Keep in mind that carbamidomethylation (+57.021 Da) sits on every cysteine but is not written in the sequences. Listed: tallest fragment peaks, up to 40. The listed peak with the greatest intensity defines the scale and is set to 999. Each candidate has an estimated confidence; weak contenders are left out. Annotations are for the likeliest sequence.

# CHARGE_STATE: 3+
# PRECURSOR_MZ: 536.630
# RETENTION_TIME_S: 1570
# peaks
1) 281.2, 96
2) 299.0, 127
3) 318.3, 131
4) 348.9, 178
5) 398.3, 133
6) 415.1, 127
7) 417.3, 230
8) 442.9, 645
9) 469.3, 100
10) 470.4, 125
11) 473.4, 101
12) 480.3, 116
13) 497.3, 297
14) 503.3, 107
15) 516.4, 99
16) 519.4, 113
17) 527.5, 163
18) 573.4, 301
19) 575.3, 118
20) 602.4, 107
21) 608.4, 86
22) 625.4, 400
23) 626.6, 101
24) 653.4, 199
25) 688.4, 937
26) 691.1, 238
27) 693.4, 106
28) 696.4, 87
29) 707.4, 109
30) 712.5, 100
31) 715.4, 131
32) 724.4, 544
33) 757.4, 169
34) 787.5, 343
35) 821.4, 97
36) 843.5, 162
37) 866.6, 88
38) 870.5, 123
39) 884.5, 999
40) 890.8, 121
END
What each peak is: {"318.3": "y4", "417.3": "y5", "516.4": "y6", "573.4": "y7", "688.4": "y8", "787.5": "y9", "884.5": "y10", "442.9": "y10²⁺", "691.1": "y15²⁺", "625.4": "b6", "724.4": "b7", "866.6": "y10-H2O", "707.4": "b7-NH3", "696.4": "a7", "626.6": "b6 M+1"}
Rank 1: VKPGENVPVDGVVGGGK - high, 99%
Modified residues: none
Molecular formula: C70H118N20O23
Monoisotopic mass: 1606.8679 Da
Share of listed intensity explained: 61%
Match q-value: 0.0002
Order taken from the database: V1-K2, P3-N6, G14-K17

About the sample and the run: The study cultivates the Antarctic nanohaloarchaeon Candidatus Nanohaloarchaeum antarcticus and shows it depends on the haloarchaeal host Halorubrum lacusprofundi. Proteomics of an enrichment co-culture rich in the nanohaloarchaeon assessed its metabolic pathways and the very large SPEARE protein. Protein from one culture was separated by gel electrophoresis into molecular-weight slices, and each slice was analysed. Recorded for this sample: run type: fraction series; organism: Candidatus Nanohaloarchaeum antarcticus with Halorubrum lacusprofundi (enrichment co-culture); material: cells (whole cell protein extract); extract: SDS-PAGE gel slice, in-gel trypsin digest; fraction: gel slice 95-175 kDa. The proteins had been digested by trypsin. Measurements were performed with Orbitrap Fusion Lumos as the instrument. Fragment masses are of low resolution, good to about 0.5 m/z.